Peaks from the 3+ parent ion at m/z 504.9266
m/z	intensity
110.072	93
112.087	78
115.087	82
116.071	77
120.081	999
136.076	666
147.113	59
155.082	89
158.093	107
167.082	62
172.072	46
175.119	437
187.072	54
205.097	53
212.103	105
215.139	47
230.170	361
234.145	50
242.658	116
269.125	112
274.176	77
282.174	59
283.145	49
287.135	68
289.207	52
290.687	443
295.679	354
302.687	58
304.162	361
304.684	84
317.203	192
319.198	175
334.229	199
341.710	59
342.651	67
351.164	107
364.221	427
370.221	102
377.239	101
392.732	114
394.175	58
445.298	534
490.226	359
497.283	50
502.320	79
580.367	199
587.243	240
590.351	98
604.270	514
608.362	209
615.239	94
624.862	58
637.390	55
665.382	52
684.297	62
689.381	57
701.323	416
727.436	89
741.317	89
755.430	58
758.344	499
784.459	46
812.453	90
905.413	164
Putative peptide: SK[TMT6plex]YFGPNGEER
Certainty: 99%
Mods: a TMT 6/10/11-plex tag on K2
Molecular formula: C64[13C]4H102N17[15N]O21
Explained intensity: 71%
Bond coverage: 8 of 10
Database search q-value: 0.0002
Neutral mass: 1511.758 Da
Annotated peaks:
120.081 → imm F
136.076 → imm Y
445.298 → b2
604.270 → y5
758.344 → y7
175.119 → y1
701.323 → y6
304.162 → y2
230.170 → tag ion
490.226 → y4
295.679 → b3-H2O 2+
587.243 → y5-NH3
608.362 → b3
580.367 → a3
905.413 → y8
269.125 → GPN internal
351.164 → y6 2+
158.093 → y1-NH3
212.103 → PN internal
590.351 → b3-H2O
812.453 → b5
741.317 → y7-NH3
155.082 → GP internal
727.436 → a4
304.684 → b3 2+
112.087 → imm R-NH3
287.135 → y2-NH3
342.651 → y6-NH3 2+
684.297 → y6-NH3
755.430 → b4
187.072 → GE internal
205.097 → FG internal
784.459 → a5
172.072 → NG internal

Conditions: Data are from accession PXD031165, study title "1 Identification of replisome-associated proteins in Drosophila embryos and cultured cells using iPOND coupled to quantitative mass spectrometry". Biological source: Drosophila melanogaster. EdU pulse (about 10 min) or thymidine chase (30 min), formaldehyde fixation, click biotinylation, streptavidin capture; trypsin digestion, TMT10plex labelling, MudPIT LC-MS/MS on Exploris 480 (embryos) or Q Exactive HF (S2 cells), Proteome Discoverer search results. The protein sample was treated with trypsin for digestion. Ion dissociation was performed by HCD.